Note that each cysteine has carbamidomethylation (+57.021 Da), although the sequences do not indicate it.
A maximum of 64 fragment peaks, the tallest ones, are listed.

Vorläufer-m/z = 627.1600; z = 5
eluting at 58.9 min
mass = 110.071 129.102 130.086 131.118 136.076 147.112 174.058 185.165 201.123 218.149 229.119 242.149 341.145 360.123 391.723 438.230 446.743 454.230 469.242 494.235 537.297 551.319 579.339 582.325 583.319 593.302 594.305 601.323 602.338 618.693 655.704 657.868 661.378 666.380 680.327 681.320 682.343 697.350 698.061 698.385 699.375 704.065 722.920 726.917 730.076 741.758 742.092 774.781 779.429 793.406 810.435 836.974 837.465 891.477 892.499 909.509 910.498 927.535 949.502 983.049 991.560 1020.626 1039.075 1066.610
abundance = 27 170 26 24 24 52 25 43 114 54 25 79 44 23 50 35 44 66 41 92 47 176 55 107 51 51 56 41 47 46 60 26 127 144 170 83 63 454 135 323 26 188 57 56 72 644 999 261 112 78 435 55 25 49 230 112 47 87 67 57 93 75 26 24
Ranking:
1. DLKPENIVLQQGEQRLIHKIIDLGYAK 99%
Modified residues: none
Elemental formula: C141H235N39O41
Monoisotopic mass: 3130.7503 Da
Matched intensity: 70%
Bond coverage: 13 of 26
Taxon: Homo sapiens
Annotation:
imm(H) 110.071
y1-H2O+ 129.102
y1-NH3+ 130.086
imm(Y) 136.076
y1+ 147.112
a2+ 201.123
y2+ 218.149
b2+ 229.119
int LQ 242.149
int PEN 341.145
y4+ 438.230
b8-NH3++ 446.743
int PENI 454.230
int KPEN 469.242
y5+ 551.319
y10++ 579.339
y16+++ 618.693
y17+++ 661.378
int PENIVL 666.380
b6-NH3+ 680.327
b6+ 697.350
y18+++ 704.065
y19+++ 741.758
y19+++ M+1 742.092
y20+++ 774.781
y7+ 779.429
b7-NH3+ 793.406
b7+ 810.435
b8+ 909.509
y16++ 927.535
y17-NH3++ 983.049
y17++ 991.560

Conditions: Source species: Homo sapiens. The proteins had been digested by trypsin. Fragmentation was done with HCD.